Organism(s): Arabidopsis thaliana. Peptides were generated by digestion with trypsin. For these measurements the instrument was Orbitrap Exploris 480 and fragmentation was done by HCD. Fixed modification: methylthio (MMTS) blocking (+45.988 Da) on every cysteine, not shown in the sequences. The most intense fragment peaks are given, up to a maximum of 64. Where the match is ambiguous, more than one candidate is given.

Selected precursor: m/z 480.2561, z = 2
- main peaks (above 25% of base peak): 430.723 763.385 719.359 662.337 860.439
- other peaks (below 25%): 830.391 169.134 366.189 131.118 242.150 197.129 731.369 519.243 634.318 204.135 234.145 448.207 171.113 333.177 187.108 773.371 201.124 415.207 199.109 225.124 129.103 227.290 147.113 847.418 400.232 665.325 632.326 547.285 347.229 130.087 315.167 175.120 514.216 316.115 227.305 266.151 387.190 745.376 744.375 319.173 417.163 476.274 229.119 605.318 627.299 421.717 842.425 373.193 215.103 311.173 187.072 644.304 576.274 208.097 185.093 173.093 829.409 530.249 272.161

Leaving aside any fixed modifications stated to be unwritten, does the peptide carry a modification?
No, none to report.

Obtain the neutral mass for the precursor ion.
Result 958.498 Da; calc: (m/z − 1.00728) × 2.

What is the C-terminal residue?
Lysine [K].

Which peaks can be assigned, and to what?
y1 147.113, y2 234.145, y3 347.229, y4 476.274, y5 605.318, y6 662.337, y7 763.385, y8 860.439, y8 2+ 430.723, b2 197.129, y1-H2O 129.103, y1-NH3 130.087, y7-H2O 745.376, y7-H2O 2+ 373.193, y8-H2O 842.425, y8-H2O 2+ 421.717, a2 169.134, internal PT-CO 171.113, internal GE 187.072, internal PT 199.109, internal LS 201.124, internal GEE 316.115, internal TGEE 417.163, internal PTGEE 514.216, internal PTGEEL 627.299

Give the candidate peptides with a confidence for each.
{"VPTGEELSK": "99%"}

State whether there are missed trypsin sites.
No, none.